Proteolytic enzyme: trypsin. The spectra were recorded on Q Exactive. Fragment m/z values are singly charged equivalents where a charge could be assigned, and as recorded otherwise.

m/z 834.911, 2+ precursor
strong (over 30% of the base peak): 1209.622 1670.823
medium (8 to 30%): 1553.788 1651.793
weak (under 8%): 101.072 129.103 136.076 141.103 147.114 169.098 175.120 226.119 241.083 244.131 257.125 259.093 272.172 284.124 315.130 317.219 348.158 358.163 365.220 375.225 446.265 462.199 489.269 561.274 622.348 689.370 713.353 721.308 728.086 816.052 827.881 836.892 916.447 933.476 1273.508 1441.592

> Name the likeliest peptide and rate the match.
- DKTDYIMYNPRPR - confident, 99%

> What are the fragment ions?
136.076  imm. Y
175.120  y1+
226.119  b2-H2O+
244.131  b2+
272.172  y2+
622.348  y5-NH3+
713.353  y11++
916.447  y7-NH3+
933.476  y7+
1209.622  y9+
1553.788  y12+